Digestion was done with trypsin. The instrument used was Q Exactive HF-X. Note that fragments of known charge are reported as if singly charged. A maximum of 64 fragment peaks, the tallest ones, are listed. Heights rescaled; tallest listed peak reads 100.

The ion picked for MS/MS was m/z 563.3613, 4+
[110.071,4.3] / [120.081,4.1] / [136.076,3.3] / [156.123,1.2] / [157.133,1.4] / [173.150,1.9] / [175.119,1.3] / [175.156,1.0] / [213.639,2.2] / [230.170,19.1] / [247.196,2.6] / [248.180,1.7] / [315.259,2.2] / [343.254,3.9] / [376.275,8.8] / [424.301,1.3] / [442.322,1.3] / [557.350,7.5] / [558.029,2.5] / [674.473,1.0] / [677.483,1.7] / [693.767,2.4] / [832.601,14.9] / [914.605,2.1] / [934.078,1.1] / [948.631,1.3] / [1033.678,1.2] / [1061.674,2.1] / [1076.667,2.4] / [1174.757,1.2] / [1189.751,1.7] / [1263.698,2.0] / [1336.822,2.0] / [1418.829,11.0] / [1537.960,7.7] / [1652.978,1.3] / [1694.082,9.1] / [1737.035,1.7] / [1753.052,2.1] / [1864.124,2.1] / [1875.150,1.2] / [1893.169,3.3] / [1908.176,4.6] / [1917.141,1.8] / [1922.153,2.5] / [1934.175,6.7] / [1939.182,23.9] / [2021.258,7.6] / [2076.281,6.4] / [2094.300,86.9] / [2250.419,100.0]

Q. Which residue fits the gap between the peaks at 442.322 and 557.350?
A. Between the peaks lies a gap of 115.028, matching aspartate (D), for which the residue mass is 115.027.

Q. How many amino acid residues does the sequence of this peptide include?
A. 11 residues.

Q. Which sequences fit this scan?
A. (+229.16)-LVDK(+229.16)FLEDVK(+229.16)K(+229.16) - 99%

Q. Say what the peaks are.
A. parent (2250.42), intact tag (230.17), y3 (832.60), b8 (1418.83), y8 (1694.08), y1 (376.28), b3 (557.35), y10 (1908.18), imm(F) (120.08), b1 (343.25), y5 (1076.67), a1 (315.26), b4 (914.61), b5 (1061.67), y7 (1336.82), y6 (1189.75), b2 (442.32), a5 (1033.68), b10 (1875.15), b6 (1174.76)

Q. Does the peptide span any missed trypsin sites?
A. 2 skipped, after K4 and K10.

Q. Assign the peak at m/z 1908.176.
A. m/z 1908.176 is assigned as y10, that is, the last 10 residues (VDKFLEDVKK), charge 1+.

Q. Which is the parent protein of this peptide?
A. Alpha-1-antitrypsin (SERPINA1, P01009), residues 150 to 160.